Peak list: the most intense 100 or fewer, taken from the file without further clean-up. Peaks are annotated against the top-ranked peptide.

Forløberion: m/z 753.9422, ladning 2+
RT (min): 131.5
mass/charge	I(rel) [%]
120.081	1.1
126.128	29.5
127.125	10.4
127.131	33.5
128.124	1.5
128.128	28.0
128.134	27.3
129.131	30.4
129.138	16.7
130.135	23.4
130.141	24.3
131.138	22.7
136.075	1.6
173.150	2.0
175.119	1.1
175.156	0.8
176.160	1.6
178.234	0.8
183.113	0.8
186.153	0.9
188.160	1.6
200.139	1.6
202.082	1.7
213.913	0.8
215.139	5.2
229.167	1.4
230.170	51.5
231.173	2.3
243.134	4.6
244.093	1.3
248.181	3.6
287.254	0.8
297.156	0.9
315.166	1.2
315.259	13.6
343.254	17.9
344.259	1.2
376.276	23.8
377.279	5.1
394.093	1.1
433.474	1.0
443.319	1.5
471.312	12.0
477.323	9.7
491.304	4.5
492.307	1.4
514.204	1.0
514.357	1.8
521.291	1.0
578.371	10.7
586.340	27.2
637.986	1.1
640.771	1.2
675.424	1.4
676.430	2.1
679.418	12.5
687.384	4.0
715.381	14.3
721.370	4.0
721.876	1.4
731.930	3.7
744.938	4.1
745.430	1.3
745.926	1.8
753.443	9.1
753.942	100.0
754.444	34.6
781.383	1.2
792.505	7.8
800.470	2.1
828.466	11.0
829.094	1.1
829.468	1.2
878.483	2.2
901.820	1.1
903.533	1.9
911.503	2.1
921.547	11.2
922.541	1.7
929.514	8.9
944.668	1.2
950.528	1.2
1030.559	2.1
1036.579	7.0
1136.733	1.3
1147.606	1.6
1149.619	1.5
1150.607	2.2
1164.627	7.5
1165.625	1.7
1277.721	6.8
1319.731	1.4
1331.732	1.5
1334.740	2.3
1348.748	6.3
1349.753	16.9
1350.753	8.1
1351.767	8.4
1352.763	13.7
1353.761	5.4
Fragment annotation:
precursor++: 753.942
whole tag: 230.170
precursor++ 13C: 754.444
reporter: 127.131
reporter: 129.131
reporter: 126.128
reporter: 128.128
reporter: 128.134
b3+: 586.340
reporter: 130.141
y1+: 376.276
reporter: 130.135
reporter: 131.138
b1+: 343.254
reporter: 129.138
b4+: 715.381
a1+: 315.259
y4+: 679.418
b2+: 471.312
y6+: 921.547
b5+: 828.466
y3+: 578.371
reporter: 127.125
y2+: 477.323
b6+: 929.514
y5+: 792.505
y8+: 1164.627
y7+: 1036.579
int LT: 215.139
y1+ 13C: 377.279
int EL: 243.134
precursor-H2O++: 744.938
a4+: 687.384
whole tag 13C: 231.173
b6-H2O+: 911.503
b7+: 1030.559
a5+: 800.470
y6-H2O+: 903.533
precursor-NH3++ 13C: 745.926
y8+ 13C: 1165.625
y8-NH3+: 1147.606
a2+: 443.319
reporter: 128.124
int QD: 244.093
precursor-NH3++: 745.430
b5+ 13C: 829.468
b1+ 13C: 344.259
Best candidate: (+229.16)-LQDELTTTK(+229.16) [0.99]
PTMs: a TMT 6/10/11-plex tag on the N-terminus and a TMT 6/10/11-plex tag on K9
Molecular formula: C60[13C]8H117N13[15N]2O22
Theoretical neutral mass: 1505.8707 Da
Explained intensity: 82%
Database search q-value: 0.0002
Species: Homo sapiens
Observed mass: 1505.870 Da
Order not fixed by the main ion series: none

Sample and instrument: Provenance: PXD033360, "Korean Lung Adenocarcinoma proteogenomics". Sampled organism(s): Homo sapiens. Experimental condition: material: lung tissue; clinical group: never-smoker lung adenocarcinoma without EGFR or ALK alteration; extract: tryptic peptides, high-pH reversed-phase fraction, global proteome; fraction: 13. Cleavage enzyme: trypsin. Instrument: Q Exactive (fragmentation by HCD).